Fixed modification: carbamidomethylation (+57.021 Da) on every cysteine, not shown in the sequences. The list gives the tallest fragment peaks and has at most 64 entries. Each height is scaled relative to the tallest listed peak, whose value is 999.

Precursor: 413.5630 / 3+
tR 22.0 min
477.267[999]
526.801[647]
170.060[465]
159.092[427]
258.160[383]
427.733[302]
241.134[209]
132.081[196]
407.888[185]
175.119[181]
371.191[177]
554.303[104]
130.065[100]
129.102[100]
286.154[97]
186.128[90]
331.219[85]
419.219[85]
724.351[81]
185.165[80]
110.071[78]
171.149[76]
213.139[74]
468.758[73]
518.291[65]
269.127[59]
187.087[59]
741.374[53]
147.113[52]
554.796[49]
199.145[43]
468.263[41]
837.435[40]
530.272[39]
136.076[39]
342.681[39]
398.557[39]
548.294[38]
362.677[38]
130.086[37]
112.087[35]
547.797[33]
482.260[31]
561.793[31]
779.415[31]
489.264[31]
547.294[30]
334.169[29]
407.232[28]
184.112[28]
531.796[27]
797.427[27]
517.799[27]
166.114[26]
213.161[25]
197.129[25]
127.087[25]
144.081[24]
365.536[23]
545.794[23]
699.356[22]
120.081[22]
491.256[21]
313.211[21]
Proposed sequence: RETHEALARR (confidence 65%)
Fragment annotation:
- imm. H, 110.071
- imm. R-NH3, 112.087
- y2(2+), 166.114
- y1, 175.119
- a2, 258.160
- b2-NH3, 269.127
- b2, 286.154
- y2-H2O, 313.211
- y2, 331.219
- b6(2+), 362.677
- precursor-NH3(3+), 407.888
- b7(2+), 419.219
- y8-H2O(2+), 468.263
- y8-NH3(2+), 468.758
- y8(2+), 477.267
- b6, 724.351
- b7, 837.435

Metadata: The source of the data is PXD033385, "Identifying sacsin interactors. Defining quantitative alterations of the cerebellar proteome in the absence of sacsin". Species in the dataset: Homo sapiens and Mus musculus. Sample conditions: strain: C57BL/6; material: cerebellum; genotype: Sacs knockout; extract: whole tissue lysate (8 M urea); method: Orbitrap Exploris 480. The protein sample was treated with trypsin for digestion. The technique used to fragment the peptides was HCD.